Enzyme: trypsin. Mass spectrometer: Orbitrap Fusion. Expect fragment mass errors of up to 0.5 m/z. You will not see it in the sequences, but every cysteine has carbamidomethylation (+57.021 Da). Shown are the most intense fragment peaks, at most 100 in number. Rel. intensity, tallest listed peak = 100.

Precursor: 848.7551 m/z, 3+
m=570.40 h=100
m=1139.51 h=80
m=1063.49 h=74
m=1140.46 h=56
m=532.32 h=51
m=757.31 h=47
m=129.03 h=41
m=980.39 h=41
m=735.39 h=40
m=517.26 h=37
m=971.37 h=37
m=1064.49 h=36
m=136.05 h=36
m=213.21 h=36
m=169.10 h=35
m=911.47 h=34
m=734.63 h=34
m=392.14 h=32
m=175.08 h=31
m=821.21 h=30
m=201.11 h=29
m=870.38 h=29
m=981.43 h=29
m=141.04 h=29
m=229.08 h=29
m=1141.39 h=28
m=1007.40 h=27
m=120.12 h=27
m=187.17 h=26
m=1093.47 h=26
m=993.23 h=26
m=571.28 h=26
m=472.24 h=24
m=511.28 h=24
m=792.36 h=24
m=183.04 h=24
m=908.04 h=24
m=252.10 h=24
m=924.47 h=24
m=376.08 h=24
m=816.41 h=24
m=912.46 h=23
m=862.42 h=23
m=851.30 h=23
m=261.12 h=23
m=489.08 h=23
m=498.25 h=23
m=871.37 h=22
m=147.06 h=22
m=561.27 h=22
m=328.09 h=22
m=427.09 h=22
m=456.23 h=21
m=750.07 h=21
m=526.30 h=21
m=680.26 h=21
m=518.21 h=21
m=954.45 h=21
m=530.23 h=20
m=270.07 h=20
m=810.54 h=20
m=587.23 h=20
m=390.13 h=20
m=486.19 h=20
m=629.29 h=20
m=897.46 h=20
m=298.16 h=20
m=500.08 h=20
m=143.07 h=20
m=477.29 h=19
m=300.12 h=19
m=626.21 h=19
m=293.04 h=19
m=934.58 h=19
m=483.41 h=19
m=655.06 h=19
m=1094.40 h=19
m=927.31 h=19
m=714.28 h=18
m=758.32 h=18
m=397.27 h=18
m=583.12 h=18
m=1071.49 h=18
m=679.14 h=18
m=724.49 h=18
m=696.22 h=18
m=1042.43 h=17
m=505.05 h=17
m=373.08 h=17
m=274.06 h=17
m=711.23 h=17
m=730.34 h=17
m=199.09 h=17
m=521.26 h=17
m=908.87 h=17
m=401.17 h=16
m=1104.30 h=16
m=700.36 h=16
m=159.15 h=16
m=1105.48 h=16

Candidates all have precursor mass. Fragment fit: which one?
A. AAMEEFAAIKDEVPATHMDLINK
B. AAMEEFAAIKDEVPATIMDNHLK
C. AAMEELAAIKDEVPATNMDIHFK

B fits best.

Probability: 99%
Fragment matches:
y1+	147.06
y3+	397.27
y4+	511.28
y5+	626.21
y6+	757.31
y7+	870.38
y8+	971.37
y9+	1042.43
y10+	1139.51
y10++	570.40
y15++	862.42
y19++	1071.49
b2+	143.07
b3+	274.06
b6+	679.14
b8+	821.21
y1-H2O+	129.03
y8-NH3+	954.45
immonium F	120.12
y6+ M+1	758.32
y10+ M+1	1140.46